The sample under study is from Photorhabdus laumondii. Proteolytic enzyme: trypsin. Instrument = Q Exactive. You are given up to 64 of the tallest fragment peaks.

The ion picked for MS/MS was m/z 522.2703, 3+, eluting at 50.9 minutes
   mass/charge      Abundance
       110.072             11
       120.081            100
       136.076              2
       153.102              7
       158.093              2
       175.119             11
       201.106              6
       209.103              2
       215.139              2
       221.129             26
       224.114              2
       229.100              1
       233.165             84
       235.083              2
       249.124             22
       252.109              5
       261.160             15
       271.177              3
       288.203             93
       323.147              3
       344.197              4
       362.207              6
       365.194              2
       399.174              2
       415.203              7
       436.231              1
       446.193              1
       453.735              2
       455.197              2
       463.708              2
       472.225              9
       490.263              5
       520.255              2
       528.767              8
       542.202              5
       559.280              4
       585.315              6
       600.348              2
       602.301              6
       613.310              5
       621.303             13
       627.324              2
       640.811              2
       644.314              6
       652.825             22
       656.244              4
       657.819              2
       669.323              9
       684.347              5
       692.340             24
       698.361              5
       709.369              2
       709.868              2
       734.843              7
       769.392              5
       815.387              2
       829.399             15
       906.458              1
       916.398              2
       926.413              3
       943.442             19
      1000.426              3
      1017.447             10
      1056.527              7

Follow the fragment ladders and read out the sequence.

Neutral precursor mass: 1563.789 Da, from m/z 522.2703 at charge 3+.

y-ion series, C-terminus onward, starting at 19.018 (water plus a proton):
y1 175.119: +156.101 = R
y2 288.203: +113.084 = L/I
y4 490.263: +202.060 = a gap that may be A + M, or D + S (this step gives no order)
y5 621.303: +131.040 = M
y6 692.340: +71.037 = A
y7 829.399: +137.059 = H
y8 943.442: +114.043 = N
y9 1056.527: +113.085 = L/I
Beyond the last y ion, up to the whole peptide (MH+): 508.27 = a stretch of undetermined residues

b fragments, read from the N-terminus, starting with one proton (1.007):
b2 261.160: +260.153 = a gap that may be F + L/I (this step gives no order)
b3 362.207: +101.047 = T

From b 362.207, y 1056.527 and the neutral mass: 147.07 = F

The steps fix <gap 260.153>TFLNHAM<gap 202.060>LR, where a mass stands for residues that they leave open. L stands for leucine or isoleucine, which have the same mass.

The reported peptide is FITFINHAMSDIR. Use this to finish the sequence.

FI accounts for the 260.153 gap (calc. 260.152).
SD accounts for the 202.060 gap (calc. 202.059).
The peptide's calculated mass is 1563.787 Da.

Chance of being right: 0.99
Fragment matches: 110.072 imm(H) | 120.081 imm(F) | 158.093 y1-NH3 | 175.119 y1 | 209.103 int. HA | 215.139 int. IT | 221.129 int. TF-CO | 224.114 int. NH-CO | 233.165 a2 | 249.124 int. TF | 252.109 int. NH | 261.160 b2 | 271.177 y2-NH3 | 288.203 y2 | 323.147 int. NHA | 344.197 b3-H2O | 362.207 b3 | 365.194 int. INH | 415.203 y7^2 | 436.231 int. INHA | 463.708 y8-NH3^2 | 472.225 y8^2 | 490.263 y4 | 520.255 y9-NH3^2 | 528.767 y9^2 | 602.301 y10^2 | 621.303 y5 | 644.314 y11-NH3^2 | 652.825 y11^2 | 692.340 y6 | 709.369 y12^2 | 709.868 y12^2 M+1 | 829.399 y7 | 926.413 y8-NH3 | 943.442 y8 | 1056.527 y9